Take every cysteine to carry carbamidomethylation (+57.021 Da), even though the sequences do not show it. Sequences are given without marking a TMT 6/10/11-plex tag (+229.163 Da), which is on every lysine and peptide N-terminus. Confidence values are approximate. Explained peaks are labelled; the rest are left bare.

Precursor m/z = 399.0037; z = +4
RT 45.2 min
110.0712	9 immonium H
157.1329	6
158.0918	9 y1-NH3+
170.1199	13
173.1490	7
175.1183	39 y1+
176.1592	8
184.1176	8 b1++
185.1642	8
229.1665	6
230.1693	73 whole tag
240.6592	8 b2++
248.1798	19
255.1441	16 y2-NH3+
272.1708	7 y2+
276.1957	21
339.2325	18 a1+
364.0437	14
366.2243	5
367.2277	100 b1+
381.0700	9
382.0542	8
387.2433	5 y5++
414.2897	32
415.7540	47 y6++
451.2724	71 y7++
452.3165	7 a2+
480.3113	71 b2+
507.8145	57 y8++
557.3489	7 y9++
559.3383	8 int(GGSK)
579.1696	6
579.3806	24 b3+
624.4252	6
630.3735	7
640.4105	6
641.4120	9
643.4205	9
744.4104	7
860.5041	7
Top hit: HLVLAGGSKPR
P(correct): 99%
PTMs: only the fixed ones | Matched intensity: 73% | Bond coverage: 8 of 10 | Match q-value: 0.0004 | Organism: Mus musculus | Precursor neutral mass: 1591.986 Da

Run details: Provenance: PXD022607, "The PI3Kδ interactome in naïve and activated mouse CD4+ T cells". The analysed material came from Mus musculus. Sample details: material: CD4+ T cell blasts; extract: streptavidin affinity purification; mixed: p110δ-AviTag vs control pull-down, unstimulated vs TCR-stimulated. Proteolysis was carried out with trypsin. Mass spectrometer: Q Exactive Plus. Fragmentation method: HCD.